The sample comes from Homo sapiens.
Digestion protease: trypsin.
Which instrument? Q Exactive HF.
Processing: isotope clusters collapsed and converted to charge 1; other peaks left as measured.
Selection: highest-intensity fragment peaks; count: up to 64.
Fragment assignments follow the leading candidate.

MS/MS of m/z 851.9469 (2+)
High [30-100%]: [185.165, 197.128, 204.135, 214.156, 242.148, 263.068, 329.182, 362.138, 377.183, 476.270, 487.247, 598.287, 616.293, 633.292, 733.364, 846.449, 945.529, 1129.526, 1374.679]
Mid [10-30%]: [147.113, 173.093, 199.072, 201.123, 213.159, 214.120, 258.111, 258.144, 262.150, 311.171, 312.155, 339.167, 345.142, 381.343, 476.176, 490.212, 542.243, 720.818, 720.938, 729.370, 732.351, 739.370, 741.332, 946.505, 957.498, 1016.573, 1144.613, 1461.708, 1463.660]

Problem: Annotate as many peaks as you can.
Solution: {"147.113": "y1 +K", "476.270": "y4 +SLE", "733.364": "y6 +QE", "846.449": "y7 +L", "945.529": "y8 +V", "1016.573": "y9 +A", "1144.613": "y10 +Q", "242.148": "b2 +QL", "329.182": "b3 +S", "258.144": "y2-H2O", "311.171": "b3-H2O", "312.155": "b3-NH3", "542.243": "b5-NH3", "741.332": "b7-NH3", "214.156": "a2", "345.142": "internal QES"}

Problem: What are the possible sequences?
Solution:
1. QLSTEQAVLQESLEK - very high